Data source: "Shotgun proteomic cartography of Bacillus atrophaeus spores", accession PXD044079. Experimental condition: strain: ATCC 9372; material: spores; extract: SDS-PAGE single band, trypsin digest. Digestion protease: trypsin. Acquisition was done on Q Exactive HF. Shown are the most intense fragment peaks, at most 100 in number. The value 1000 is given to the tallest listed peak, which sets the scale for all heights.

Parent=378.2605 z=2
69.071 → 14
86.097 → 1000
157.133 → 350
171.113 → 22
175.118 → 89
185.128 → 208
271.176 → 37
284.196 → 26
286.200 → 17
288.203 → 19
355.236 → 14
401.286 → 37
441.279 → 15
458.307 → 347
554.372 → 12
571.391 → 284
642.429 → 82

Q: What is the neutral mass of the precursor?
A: 754.506 Da, i.e. (m/z − 1.00728) × 2.

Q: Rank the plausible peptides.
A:
1. LAIGLLR, probability 99%

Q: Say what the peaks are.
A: imm L/I (86.10) | a2 (157.13) | y4 (458.31) | y5 (571.39) | b2 (185.13) | y1 (175.12) | y6 (642.43) | y3 (401.29) | y2-NH3 (271.18) | internal IGL (284.20) | internal IG (171.11) | y2 (288.20) | y5 2+ (286.20) | y4-NH3 (441.28) | b4 (355.24)

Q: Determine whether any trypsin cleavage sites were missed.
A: The peptide contains none.

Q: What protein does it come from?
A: Ribonuclease J (rnj, A0ABM5LVU7), residues 99 to 105.

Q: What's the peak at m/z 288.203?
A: It is y2 at m/z 288.203: the last 2 residues (LR), charge 1+.

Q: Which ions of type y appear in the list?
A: y1, y2, y3, y4, y5 and y6.